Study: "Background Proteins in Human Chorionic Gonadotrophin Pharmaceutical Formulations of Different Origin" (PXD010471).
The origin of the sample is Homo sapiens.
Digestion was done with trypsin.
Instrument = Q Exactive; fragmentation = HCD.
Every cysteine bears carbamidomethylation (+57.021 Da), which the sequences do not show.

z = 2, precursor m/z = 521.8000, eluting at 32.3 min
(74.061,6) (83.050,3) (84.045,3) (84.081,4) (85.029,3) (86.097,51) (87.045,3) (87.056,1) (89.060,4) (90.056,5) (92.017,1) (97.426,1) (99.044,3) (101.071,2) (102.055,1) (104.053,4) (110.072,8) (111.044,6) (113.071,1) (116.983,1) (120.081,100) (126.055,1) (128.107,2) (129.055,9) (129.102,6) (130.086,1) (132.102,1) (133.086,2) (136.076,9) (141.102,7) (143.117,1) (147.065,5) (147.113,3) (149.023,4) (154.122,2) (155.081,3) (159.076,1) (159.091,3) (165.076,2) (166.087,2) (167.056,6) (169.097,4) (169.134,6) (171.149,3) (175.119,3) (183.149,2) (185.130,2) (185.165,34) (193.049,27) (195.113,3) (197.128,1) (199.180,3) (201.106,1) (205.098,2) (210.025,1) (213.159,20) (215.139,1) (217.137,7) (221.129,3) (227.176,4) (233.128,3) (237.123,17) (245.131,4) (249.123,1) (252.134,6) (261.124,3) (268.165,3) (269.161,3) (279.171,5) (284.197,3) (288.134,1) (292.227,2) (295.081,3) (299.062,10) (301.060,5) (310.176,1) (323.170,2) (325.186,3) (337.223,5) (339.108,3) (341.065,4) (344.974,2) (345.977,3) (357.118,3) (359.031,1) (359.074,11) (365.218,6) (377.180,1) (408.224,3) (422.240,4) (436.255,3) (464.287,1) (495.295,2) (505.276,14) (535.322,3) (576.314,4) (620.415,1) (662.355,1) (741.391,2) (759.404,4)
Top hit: VIAPPGLGTFA
ID confidence: medium
Other possibilities: none
Measured neutral mass: 1041.585 Da
Fragment assignments:
mz,ion
74.061,imm T
86.097,imm L/I
90.056,y1
120.081,imm F
141.102,AP-CO internal
155.081,PG internal
159.076,GT internal
169.097,AP internal
185.130,IA internal
185.165,a2
195.113,PP internal
213.159,b2
221.129,TF-CO internal
237.123,y2
249.123,TF internal
252.134,PPG internal
268.165,PGL internal
284.197,b3
323.170,APPG internal
325.186,PGLG internal
365.218,PPGL internal
377.180,y4-H2O
422.240,PPGLG internal
535.322,b6
662.355,y7
741.391,y8-H2O
759.404,y8